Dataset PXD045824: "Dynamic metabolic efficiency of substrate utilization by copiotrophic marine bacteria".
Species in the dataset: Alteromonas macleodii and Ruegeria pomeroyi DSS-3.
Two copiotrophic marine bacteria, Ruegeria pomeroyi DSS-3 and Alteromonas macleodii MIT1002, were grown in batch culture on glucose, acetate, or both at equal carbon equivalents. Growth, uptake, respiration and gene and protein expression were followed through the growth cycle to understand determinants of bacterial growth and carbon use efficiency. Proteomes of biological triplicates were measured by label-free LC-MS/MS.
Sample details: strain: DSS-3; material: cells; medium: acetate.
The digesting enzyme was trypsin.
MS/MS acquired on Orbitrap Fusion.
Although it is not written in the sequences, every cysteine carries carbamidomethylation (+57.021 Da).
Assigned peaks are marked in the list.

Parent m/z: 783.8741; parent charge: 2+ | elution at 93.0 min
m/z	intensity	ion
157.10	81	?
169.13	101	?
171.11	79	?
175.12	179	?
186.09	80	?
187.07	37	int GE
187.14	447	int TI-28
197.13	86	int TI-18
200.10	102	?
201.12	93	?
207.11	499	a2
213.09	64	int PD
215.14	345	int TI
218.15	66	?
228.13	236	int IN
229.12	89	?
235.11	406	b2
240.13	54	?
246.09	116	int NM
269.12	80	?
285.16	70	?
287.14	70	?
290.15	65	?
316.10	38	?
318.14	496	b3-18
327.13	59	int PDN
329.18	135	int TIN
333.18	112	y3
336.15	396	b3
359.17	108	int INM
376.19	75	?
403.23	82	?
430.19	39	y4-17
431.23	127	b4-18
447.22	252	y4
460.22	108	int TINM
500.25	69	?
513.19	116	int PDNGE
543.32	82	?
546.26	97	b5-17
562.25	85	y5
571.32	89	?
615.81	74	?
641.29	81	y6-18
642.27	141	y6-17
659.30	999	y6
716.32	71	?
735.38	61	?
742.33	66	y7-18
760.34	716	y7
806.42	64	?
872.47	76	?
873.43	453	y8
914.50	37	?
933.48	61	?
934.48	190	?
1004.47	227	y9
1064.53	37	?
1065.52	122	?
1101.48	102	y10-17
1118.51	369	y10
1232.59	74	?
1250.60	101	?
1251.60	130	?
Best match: SFTINMITPDNGEK (very high, 99%)
Modifications: none | Bonds covered: 10 of 13 | Taxon: Ruegeria pomeroyi | Measured neutral mass: 1565.734 Da | Order not shown by the fragments: S1-F2, G12-K14